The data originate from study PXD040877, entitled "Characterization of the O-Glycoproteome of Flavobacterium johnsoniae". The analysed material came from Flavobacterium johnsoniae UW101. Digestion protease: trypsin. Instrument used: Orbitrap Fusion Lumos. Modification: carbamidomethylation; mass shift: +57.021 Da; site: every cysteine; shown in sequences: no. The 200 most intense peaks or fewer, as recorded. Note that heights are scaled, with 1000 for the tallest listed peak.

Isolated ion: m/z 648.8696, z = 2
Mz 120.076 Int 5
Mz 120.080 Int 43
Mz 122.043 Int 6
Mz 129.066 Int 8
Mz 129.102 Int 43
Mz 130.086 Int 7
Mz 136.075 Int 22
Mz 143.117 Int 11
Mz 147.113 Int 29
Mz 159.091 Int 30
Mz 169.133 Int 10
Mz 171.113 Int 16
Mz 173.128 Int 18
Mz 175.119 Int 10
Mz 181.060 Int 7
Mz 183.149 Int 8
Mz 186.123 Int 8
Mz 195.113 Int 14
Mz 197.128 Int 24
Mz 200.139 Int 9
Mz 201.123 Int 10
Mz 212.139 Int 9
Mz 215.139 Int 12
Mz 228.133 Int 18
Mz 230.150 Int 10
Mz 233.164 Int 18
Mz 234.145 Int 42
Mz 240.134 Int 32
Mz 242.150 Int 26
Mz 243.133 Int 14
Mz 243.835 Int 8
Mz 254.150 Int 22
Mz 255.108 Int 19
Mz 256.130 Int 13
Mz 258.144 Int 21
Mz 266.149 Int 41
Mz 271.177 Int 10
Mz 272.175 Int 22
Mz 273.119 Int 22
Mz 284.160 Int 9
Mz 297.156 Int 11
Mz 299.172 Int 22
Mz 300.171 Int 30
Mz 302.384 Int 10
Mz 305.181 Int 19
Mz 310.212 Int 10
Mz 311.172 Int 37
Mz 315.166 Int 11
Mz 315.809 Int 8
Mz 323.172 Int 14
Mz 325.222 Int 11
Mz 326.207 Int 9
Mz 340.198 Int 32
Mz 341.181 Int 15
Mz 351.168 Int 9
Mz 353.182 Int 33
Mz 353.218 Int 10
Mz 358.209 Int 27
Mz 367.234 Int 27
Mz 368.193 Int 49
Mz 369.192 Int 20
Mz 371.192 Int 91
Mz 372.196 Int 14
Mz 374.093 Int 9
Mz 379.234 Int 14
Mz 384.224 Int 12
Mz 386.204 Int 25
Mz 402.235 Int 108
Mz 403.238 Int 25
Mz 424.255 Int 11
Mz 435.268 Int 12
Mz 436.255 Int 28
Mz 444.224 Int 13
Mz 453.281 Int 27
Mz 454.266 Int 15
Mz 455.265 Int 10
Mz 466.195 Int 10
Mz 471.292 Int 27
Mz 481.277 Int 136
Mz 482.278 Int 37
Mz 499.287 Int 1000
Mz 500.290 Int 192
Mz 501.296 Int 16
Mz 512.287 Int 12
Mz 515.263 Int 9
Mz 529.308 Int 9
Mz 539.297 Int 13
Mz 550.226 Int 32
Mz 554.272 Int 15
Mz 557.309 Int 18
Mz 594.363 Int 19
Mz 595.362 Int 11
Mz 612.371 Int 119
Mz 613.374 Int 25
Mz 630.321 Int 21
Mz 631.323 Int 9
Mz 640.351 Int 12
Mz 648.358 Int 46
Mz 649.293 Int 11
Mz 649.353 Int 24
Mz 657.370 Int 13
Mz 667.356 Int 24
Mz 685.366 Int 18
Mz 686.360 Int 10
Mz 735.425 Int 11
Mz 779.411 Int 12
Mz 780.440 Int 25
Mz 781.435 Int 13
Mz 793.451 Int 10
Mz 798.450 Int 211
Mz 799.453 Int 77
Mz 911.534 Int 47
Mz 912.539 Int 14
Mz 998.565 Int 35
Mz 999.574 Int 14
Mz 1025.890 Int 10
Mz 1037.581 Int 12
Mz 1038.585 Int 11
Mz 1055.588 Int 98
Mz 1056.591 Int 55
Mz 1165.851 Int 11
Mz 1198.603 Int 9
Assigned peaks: 129.07 is b2; 129.10 is y1-H2O; 130.09 is y1-NH3; 143.12 is internal GI-CO; 147.11 is y1; 159.09 is immonium W; 171.11 is internal GI; 173.13 is internal SI-CO; 195.11 is internal PP; 201.12 is internal SI; 228.13 is internal GIG; 234.15 is y2; 240.13 is internal IGS-H2O; 242.15 is b3; 256.13 is internal PAS; 258.14 is internal IGS; 266.15 is internal PPA; 271.18 is a4; 272.18 is internal IW-CO; 299.17 is b4; 300.17 is internal IW; 305.18 is y3; 315.17 is internal GIGS; 353.18 is internal PPAS; 358.21 is a5; 368.19 is b5-H2O; 369.19 is b5-H2O isotope; 379.23 is internal LPPA; 384.22 is y4-H2O; 386.20 is b5; 402.24 is y4; 403.24 is y4 isotope; 444.22 is internal GSIW; 471.29 is a6; 481.28 is b6-H2O; 482.28 is b6-H2O isotope; 499.29 is b6; 500.29 is internal SIWL; 501.30 is internal SIWL isotope; 594.36 is y6-H2O; 595.36 is y6-H2O isotope; 612.37 is y6; 613.37 is y6 isotope; 640.35 is prec-NH3 2+; 657.37 is a7; 667.36 is b7-H2O; 685.37 is b7; 780.44 is b8-H2O; 798.45 is b8; 799.45 is b8 isotope; 911.53 is y8; 912.54 is y8 isotope; 998.57 is y9; 999.57 is y9 isotope; 1037.58 is y10-H2O; 1038.59 is y10-H2O isotope; 1055.59 is y10; 1056.59 is y10 isotope
Likeliest peptide: AGIGSIWLPPASK (near certain)
PTMs: none
Elemental formula: C61H97N15O16
Error: +0.7 ppm
Intensity explained: 75%
Bonds covered: 11 of 12
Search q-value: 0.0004
Protein: Candidate alpha amylase Glycoside hydrolase family 13 (Fjoh_1948, A5FII4)
Protein positions: 100-112
Protein's organism: Flavobacterium johnsoniae
Stretches of unproven order: A1-G2